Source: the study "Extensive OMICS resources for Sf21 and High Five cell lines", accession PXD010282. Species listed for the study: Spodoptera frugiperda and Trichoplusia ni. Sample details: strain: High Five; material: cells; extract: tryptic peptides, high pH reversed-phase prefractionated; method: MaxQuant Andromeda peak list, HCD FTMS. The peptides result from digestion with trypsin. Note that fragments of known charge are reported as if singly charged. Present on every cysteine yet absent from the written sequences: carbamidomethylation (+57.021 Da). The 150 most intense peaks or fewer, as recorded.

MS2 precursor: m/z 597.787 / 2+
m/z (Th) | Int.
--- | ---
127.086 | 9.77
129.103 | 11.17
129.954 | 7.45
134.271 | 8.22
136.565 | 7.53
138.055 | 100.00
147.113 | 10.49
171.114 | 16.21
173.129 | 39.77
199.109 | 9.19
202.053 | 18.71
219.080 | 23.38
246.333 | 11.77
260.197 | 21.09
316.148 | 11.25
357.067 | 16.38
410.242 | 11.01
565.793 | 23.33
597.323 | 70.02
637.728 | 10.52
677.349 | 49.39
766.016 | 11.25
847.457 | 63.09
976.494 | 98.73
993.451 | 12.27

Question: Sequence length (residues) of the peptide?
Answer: 11 residues in total.

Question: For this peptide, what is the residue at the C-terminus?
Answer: Lysine, written K.

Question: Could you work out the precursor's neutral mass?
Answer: Subtract 1.00728 from the m/z and multiply the result by 2: 1193.559 Da.

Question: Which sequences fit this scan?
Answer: AM[Oxidation]EGLSNTDIK 0.99

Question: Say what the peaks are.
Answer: 129.10 (y1-H2O) | 147.11 (y1) | 171.11 (int GL) | 219.08 (b2) | 260.20 (y2) | 565.79 (p-CH4SO^2) | 677.35 (y6) | 847.46 (y8) | 976.49 (y9)

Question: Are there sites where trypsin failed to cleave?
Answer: No missed sites.

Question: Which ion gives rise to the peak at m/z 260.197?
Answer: You are looking at y2 at m/z 260.197, which corresponds to the last 2 residues (IK), charge 1+.

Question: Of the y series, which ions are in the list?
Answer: y1, y2, y6, y8 and y9.

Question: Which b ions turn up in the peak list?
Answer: b2.